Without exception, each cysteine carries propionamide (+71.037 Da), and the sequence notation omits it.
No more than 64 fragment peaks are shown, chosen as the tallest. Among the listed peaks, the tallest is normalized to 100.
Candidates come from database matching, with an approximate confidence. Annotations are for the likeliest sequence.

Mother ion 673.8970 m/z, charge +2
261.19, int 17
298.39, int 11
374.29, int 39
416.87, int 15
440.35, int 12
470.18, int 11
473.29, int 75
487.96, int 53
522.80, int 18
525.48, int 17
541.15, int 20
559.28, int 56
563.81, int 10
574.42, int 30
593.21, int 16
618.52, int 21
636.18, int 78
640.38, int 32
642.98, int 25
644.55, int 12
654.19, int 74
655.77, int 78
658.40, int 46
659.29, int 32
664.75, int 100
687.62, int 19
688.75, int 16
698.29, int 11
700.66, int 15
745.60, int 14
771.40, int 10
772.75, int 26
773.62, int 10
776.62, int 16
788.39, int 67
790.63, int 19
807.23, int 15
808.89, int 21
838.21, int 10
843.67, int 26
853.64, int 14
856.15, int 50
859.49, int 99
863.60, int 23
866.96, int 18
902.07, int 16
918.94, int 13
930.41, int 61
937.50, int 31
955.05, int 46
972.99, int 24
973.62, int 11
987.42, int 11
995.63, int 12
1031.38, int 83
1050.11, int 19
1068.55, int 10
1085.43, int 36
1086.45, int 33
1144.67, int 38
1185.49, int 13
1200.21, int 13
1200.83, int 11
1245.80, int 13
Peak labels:
* 261.19 = y2
* 374.29 = y3
* 470.18 = b5-H2O
* 473.29 = y4
* 541.15 = b6-H2O
* 559.28 = b6
* 574.42 = y5
* 664.75 = prec-H2O++
* 771.40 = y7-NH3
* 788.39 = y7
* 859.49 = y8
* 930.41 = y9
* 973.62 = b10
* 1031.38 = y10
* 1068.55 = b11-H2O
* 1144.67 = y11
* 1200.83 = b12
* 1245.80 = y12
Sequence: TTLTAAITTVLNK
Chance of being right: 0.99
Runners-up: nothing close
Molecular formula: C59H107N15O20
Monoisotopic mass: 1345.7817 Da
Error: -1.7 ppm
Explained intensity: 40%
Bonds covered: 11 of 12
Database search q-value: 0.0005

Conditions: The analysed material came from Eubacterium maltosivorans. Sample conditions: material: cells; time: late exponential phase. Digest: trypsin. Instrument: LTQ Orbitrap, CID. Fragment tolerance: 0.5 m/z.